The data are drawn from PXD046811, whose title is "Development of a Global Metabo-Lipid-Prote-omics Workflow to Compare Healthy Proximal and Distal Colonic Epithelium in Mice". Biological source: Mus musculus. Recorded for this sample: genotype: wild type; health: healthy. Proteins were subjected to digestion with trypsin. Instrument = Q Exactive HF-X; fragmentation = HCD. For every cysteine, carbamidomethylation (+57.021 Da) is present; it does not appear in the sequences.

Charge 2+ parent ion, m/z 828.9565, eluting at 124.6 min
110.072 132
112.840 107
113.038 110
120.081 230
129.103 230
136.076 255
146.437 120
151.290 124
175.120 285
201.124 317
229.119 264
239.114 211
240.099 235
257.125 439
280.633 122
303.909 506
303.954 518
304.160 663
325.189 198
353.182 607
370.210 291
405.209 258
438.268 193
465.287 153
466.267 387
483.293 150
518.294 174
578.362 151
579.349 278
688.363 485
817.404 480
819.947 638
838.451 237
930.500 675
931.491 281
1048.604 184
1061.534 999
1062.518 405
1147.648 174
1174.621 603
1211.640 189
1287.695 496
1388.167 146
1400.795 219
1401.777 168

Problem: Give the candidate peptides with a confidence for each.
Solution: QQLLLMLEGLVDER (0.99)

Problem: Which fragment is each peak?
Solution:
y1 175.120
b2-H2O 239.114
b2-NH3 240.099
b2 257.125
y2 304.160
b3-NH3 353.182
b3 370.210
b4-H2O 465.287
b4-NH3 466.267
b4 483.293
b5-H2O 578.362
b5-NH3 579.349
y6 688.363
y7 817.404
parent-H2O^2 819.947
y8 930.500
y9 1061.534
y10 1174.621
y11 1287.695
y12 1400.795

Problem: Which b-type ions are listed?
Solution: b2, b3 and b4.

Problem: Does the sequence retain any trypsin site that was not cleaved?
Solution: None were missed.

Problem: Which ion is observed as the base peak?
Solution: The peak at m/z 1061.534 belongs to y9, i.e. the last 9 residues (MLEGLVDER), charge 1+.

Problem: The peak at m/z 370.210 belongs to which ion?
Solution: The peak at m/z 370.210 belongs to b3, i.e. the first 3 residues (QQL), charge 1+.